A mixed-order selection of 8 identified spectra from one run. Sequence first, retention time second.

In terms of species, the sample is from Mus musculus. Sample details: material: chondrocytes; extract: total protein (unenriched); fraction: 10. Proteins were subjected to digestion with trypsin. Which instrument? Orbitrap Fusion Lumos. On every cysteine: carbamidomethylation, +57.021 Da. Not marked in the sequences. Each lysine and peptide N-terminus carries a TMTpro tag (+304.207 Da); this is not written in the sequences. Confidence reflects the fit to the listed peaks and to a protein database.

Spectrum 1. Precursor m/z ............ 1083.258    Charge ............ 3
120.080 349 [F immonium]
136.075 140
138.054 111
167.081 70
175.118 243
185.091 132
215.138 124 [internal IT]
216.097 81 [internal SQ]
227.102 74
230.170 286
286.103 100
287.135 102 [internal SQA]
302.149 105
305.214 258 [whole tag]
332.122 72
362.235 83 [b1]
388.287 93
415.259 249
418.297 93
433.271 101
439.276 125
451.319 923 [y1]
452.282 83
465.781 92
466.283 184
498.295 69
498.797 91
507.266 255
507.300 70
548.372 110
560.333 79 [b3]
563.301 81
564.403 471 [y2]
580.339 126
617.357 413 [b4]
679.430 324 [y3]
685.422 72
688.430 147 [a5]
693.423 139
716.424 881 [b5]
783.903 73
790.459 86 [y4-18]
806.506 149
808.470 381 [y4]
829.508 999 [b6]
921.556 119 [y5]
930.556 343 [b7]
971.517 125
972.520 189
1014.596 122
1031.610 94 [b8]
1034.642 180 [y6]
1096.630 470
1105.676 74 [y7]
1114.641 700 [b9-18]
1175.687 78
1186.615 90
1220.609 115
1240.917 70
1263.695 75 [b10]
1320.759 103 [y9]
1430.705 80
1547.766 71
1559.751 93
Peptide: GPTGVITTTMTDSFLTSQALLEDLK - 0.99
Retention time: 132.7 min

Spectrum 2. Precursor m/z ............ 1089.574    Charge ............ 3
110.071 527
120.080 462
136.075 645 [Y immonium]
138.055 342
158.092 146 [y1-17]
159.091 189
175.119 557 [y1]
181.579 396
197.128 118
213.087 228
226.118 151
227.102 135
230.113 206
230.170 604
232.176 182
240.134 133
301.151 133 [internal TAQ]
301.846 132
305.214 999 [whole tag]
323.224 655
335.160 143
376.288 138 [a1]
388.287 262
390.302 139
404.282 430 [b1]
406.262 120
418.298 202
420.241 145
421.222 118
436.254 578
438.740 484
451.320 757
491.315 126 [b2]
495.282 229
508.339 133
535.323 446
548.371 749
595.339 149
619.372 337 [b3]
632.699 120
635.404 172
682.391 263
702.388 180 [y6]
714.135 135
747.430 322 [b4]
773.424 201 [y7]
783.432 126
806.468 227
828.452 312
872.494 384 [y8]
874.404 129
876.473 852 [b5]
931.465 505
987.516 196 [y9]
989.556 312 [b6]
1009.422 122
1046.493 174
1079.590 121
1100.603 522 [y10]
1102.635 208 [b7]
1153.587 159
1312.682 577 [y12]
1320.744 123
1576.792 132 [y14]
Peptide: VSQQELLSVSESVYTPDIDVATAQINR - 0.99
Retention time: 110.4 min

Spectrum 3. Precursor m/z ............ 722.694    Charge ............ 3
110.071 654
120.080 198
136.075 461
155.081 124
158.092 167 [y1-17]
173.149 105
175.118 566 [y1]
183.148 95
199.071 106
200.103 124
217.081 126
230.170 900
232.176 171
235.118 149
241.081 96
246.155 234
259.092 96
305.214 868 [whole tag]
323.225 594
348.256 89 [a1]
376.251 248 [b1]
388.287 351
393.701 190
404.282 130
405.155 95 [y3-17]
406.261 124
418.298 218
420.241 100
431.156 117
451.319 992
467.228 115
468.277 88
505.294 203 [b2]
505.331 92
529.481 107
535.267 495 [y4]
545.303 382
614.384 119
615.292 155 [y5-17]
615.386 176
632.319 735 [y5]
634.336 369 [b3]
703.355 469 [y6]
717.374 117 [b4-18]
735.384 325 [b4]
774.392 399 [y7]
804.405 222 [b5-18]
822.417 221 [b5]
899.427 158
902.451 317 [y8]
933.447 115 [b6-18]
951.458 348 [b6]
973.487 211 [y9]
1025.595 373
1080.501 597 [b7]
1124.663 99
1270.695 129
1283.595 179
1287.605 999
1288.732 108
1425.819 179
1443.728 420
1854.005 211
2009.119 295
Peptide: AEETSEELAQAAPLCSR - 0.99
Retention time: 72.3 min

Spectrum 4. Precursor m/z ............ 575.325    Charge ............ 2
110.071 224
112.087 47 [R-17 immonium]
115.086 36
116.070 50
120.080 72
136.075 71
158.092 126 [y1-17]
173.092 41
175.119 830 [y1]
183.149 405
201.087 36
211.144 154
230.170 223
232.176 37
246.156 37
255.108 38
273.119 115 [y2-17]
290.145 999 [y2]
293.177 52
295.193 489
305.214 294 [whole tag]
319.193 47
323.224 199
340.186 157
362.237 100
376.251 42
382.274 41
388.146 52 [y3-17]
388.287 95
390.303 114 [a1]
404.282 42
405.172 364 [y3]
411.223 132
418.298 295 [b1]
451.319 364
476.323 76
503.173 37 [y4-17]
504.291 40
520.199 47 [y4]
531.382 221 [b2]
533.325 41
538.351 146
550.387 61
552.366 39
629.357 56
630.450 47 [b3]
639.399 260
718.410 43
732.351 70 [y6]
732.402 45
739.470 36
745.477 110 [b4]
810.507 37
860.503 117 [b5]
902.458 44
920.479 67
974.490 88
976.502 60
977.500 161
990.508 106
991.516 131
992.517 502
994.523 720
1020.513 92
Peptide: LLVDDDR - 0.99
Retention time: 65.6 min

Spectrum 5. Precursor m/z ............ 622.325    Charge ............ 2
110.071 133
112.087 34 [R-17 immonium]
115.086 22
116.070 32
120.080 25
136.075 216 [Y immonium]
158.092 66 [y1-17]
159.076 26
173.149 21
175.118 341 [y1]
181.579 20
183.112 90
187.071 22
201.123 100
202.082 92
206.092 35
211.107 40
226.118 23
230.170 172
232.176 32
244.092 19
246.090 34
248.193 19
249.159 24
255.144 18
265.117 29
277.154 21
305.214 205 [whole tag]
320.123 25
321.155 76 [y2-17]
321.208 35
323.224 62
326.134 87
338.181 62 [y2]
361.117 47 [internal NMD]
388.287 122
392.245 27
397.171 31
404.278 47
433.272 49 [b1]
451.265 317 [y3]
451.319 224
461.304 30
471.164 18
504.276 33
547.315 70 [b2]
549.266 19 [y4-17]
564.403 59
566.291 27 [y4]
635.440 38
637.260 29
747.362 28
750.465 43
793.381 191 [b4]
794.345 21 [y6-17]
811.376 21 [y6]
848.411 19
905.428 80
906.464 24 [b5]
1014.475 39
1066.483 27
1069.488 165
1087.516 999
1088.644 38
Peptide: QNMDIYR - 0.99
Retention time: 52.3 min

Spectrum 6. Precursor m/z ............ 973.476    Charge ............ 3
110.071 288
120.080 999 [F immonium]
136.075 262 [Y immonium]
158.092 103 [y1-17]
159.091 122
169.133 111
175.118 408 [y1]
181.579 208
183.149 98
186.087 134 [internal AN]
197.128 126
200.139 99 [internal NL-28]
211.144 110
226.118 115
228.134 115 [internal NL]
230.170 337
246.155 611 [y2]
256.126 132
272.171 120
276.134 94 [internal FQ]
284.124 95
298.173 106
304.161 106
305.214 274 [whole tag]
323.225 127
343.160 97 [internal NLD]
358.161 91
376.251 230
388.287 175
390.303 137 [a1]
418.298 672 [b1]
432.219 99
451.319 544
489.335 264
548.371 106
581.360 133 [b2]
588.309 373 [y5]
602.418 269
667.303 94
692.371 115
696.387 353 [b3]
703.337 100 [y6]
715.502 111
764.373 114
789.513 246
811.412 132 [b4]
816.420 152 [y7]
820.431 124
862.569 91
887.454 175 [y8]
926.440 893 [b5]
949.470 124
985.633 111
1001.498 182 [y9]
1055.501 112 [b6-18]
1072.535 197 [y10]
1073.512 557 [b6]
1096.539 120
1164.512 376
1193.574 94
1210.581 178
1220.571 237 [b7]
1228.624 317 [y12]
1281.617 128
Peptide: IYDDDFFQNLDGVANALDNIDAR - 0.99
Retention time: 127.3 min

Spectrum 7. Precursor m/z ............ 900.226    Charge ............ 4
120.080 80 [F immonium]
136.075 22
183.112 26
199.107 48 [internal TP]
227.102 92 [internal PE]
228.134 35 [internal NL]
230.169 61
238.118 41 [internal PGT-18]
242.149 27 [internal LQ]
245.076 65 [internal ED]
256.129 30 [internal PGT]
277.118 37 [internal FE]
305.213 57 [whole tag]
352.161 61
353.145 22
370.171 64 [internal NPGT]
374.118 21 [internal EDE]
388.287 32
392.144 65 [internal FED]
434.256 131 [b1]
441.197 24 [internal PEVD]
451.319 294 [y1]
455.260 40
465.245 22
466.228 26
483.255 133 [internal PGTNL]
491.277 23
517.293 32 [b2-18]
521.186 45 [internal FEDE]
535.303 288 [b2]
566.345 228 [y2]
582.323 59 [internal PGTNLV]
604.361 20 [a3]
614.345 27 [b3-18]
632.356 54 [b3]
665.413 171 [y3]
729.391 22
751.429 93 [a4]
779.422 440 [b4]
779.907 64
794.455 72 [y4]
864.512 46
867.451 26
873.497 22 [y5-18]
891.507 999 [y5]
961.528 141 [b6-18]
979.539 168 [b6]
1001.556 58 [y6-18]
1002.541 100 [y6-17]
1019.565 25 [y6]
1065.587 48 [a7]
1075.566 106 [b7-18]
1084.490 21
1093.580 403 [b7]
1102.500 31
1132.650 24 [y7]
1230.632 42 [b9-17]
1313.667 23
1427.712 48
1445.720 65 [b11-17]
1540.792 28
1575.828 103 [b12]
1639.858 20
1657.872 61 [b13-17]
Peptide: ETPFLSNPGTNLVFEDEISALQPEVDK - 0.99
Retention time: 122.0 min

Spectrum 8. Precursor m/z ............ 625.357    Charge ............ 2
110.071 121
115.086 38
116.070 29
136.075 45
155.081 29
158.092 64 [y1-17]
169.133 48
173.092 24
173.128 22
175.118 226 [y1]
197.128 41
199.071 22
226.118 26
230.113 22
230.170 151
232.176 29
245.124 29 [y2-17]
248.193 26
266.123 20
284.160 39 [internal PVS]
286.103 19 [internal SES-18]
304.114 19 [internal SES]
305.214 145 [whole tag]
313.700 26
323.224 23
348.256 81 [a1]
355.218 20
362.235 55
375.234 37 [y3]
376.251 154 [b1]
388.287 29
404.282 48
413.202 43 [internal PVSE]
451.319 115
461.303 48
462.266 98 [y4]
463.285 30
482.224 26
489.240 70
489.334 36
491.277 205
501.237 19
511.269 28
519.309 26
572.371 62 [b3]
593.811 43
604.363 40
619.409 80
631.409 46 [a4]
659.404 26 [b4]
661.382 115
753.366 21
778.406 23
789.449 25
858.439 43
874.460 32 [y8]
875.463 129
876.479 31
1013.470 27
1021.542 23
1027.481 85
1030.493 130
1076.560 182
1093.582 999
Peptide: APVSESLSR - 0.99
Retention time: 49.3 min